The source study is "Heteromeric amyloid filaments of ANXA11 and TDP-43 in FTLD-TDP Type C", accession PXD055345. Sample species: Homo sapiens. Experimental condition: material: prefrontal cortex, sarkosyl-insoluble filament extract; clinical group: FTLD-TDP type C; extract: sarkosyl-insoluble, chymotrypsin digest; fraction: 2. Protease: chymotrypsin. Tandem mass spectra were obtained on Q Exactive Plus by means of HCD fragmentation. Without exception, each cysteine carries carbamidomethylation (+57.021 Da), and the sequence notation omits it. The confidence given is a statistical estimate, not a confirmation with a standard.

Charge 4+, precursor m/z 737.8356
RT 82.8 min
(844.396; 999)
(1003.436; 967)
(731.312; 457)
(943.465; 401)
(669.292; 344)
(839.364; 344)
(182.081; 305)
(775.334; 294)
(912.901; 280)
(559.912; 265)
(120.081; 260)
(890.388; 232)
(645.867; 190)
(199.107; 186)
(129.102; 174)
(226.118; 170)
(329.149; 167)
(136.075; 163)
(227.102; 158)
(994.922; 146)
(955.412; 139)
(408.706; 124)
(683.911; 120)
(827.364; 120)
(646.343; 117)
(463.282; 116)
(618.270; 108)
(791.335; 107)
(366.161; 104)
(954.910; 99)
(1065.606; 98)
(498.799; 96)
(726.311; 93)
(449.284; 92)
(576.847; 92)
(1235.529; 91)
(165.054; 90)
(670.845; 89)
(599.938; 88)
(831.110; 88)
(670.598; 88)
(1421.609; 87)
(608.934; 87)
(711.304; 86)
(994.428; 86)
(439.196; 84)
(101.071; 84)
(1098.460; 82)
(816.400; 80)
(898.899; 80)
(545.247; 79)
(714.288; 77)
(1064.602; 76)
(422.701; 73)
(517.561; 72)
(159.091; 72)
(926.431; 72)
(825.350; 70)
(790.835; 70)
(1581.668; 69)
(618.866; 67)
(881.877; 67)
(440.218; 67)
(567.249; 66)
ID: KCQQEGLVPEGGVEEERDHWQQFY 0.90
Elemental formula: C128H186N36O43S
Intensity explained: 58%
Backbone bonds with an ion: 8 of 23
From protein: F-box only protein 2 (FBXO2, Q9UK22)
Neutral mass: 2947.313 Da
Order taken from the database: K1-Q4, E5-G6, G11-Q22
Assigned peaks: {"y1": 182.081, "y2": 329.149, "y14^2+": 890.388, "y15^2+": 954.910, "y16^2+": 1003.436, "y16^3+": 669.292, "b4": 545.247, "b6": 731.312, "b6^2+": 366.161, "b7": 844.396, "b7^2+": 422.701, "b8": 943.465, "y3-H2O": 439.196, "y14-NH3^2+": 881.877, "y16-H2O^2+": 994.428, "y16-NH3^2+": 994.922, "b6-NH3": 714.288, "b7-NH3": 827.364, "b8-NH3": 926.431, "a7": 816.400, "internal PE-CO": 199.107, "internal PE": 227.102, "Q immonium": 101.071, "F immonium": 120.081, "Y immonium": 136.075, "W immonium": 159.091, "y15^2+ 13C": 955.412}